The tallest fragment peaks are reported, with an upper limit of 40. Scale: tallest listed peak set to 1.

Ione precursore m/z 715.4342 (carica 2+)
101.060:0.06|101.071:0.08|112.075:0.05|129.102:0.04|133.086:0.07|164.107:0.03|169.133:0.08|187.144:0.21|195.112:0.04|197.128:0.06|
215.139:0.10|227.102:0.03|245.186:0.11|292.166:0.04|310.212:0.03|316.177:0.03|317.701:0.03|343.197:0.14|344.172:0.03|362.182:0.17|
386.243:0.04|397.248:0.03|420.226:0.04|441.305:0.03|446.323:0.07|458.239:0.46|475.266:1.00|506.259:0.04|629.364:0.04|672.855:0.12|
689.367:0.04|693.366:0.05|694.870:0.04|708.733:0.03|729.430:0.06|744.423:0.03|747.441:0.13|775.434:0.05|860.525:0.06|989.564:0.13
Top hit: TLQYKLLEPVLL (confident)
PTMs: none
Molecular formula: C69H116N14O18
Calculated mass: 1428.8592 Da
Share of listed intensity explained: 31%
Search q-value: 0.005
Organism: Homo sapiens
Residues the ladder does not order: T1-L2, K5-L6, P9-V10
Fragment assignments: y2+ at 245.186 | y4+ at 441.305 | b2+ at 215.139 | b3+ at 343.197 | b4+ at 506.259 | b6+ at 747.441 | b7+ at 860.525 | b8+ at 989.564 | b2-H2O+ at 197.128 | b6-H2O+ at 729.430 | a2+ at 187.144 | internal-PVL at 310.212 | internal-QYK at 420.226 | Imm-Q at 101.071

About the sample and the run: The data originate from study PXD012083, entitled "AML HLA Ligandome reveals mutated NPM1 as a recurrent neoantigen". Species of origin: Homo sapiens. Digestion enzyme: none used. Frag. method: HCD.